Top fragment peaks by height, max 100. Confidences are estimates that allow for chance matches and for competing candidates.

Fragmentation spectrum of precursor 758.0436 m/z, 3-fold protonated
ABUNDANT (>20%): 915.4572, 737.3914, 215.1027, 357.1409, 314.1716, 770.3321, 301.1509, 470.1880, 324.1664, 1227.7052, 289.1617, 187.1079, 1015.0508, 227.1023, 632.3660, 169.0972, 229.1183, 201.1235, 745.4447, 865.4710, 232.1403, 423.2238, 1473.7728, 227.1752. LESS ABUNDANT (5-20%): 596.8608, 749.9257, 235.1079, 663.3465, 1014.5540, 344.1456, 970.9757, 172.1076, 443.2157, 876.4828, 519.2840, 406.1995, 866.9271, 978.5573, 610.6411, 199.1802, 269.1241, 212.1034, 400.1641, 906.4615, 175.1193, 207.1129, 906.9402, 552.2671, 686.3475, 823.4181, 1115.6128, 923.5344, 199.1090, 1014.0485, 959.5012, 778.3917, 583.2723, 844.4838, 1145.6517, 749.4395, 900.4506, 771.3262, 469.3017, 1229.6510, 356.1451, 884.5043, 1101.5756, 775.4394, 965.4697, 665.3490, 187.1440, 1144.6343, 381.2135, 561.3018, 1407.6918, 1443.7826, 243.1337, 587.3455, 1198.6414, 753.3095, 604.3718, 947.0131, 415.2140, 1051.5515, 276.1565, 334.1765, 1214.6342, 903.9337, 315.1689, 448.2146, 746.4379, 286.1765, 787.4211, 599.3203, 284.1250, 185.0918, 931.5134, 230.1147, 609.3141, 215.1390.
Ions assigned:
276.1565,y2 +EK
423.2238,y3 +F
552.2671,y4 +E
665.3490,y5 +L
865.4710,y7 +SL
978.5573,y8 +L
1115.6128,y9 +H
1229.6510,y10 +N
1473.7728,y12 +PF
737.3914,y12^2+
823.4181,y14^2+ +GD
866.9271,y15^2+ +S
915.4572,y16^2+ +P
215.1027,b2 +VD
314.1716,b3 +V
443.2157,b4 +E
406.1995,y3-17
381.2135,y6-17^2+
906.4615,y16-18^2+
906.9402,y16-17^2+
970.9757,y17-18^2+
187.1079,a2
286.1765,a3
344.1456,internal DVE
357.1409,internal PSGD
609.3141,internal PFNHL
Interpretation: VDVEPSGDPFNHLSLLEFEK, probability 99%
Molecular formula: C103H154N24O34
Intensity explained: 36%
Order not fixed by the main ion series: V1-D2, G7-D8, P9-F10, S14-L15, E19-K20

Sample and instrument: The sample analysed here came from Maribacter sp. MAR_2009_72. The study asks how particle-associated Maribacter strains degrade laminarin without a canonical polysaccharide utilization locus. Maribacter sp. MAR_2009_72 was grown on limiting casamino acids alone or with added laminarin, glucose or galactose, in triplicate cultures, and whole-cell proteomes were compared. Conditions of this sample: strain: MAR_2009_72 (DSM 29384); material: cells; medium: HaHa_100V with 0.3 g/L casamino acids; treatment: galactose; dose: 2 g/L; time: harvest at OD600 0.25. The protease used was trypsin. Instrument: Q Exactive HF, HCD.